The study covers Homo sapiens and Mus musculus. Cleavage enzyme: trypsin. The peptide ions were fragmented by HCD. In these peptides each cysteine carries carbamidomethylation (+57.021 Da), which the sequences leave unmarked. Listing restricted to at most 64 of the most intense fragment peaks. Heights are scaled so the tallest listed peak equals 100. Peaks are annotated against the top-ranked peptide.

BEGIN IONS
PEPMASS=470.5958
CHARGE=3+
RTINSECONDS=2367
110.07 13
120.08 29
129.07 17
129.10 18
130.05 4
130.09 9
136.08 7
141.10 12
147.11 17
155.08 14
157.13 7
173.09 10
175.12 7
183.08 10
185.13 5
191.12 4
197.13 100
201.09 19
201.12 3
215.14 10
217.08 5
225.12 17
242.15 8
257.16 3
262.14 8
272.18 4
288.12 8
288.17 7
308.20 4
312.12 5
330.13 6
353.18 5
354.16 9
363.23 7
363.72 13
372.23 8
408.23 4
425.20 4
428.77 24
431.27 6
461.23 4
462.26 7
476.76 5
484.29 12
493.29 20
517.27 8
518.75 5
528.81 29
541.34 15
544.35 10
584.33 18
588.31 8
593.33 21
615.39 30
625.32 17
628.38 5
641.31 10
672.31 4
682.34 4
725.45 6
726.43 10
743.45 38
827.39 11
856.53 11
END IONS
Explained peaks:
m/z 129.10: y1-H2O
m/z 130.09: y1-NH3
m/z 147.11: y1
m/z 157.13: int AL-CO
m/z 173.09: int EA-CO
m/z 183.08: int EA-H2O
m/z 185.13: int AL
m/z 197.13: a2
m/z 201.09: int EA
m/z 225.12: b2
m/z 242.15: int IQ
m/z 257.16: y2-H2O
m/z 308.20: y5++
m/z 312.12: int EAE-H2O
m/z 330.13: int EAE
m/z 354.16: b3
m/z 363.72: y6-NH3++
m/z 372.23: y6++
m/z 425.20: b4
m/z 428.77: y7++
m/z 431.27: y3
m/z 484.29: y8-H2O++
m/z 493.29: y8++
m/z 528.81: y9++
m/z 544.35: y4
m/z 584.33: y10-H2O++
m/z 593.33: y10++
m/z 615.39: y5
m/z 726.43: y6-NH3
m/z 743.45: y6
m/z 856.53: y7
Match: [-18.0106]-EIEAEIQALRQK
Match confidence: likely, 75%